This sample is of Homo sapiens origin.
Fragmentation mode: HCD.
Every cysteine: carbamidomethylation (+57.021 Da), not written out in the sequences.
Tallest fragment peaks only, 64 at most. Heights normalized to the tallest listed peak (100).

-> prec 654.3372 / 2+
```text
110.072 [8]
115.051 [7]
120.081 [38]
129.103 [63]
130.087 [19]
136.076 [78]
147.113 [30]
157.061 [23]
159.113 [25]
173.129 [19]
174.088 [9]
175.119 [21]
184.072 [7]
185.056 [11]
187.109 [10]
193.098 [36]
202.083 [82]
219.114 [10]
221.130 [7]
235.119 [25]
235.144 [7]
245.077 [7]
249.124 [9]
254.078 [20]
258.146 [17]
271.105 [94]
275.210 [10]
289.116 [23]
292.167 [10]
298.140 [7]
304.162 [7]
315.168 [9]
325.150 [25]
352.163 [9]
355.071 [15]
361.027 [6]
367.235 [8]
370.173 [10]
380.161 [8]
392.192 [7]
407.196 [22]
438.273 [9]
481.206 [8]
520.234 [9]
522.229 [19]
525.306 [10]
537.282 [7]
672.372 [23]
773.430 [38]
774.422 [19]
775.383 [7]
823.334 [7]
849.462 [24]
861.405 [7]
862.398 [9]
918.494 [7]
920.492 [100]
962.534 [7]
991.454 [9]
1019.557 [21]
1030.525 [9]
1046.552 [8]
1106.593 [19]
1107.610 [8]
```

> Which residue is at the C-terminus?
The residue is lysine (K).

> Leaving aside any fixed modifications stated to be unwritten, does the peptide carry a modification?
Negative.

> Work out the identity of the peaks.
Imm-F at 120.081; y1-18 at 129.103; y1-17 at 130.087; Imm-Y at 136.076; y1 at 147.113; int SV-28 at 159.113; a2 at 174.088; b2-18 at 184.072; b2-17 at 185.056; int SV at 187.109; b2 at 202.083; int FT-28 at 221.130; int FT at 249.124; b3-18 at 271.105; y2 at 275.210; b3 at 289.116; int YK at 292.167; b4-18 at 370.173; y3 at 438.273; y4 at 525.306; y5 at 672.372; y6 at 773.430; y7 at 920.492; y8 at 1019.557; y9 at 1106.593

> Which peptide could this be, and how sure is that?
SNSVFTFSYKK (99%)

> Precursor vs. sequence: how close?
Error +3.1 ppm vs. calculated m/z 654.3352.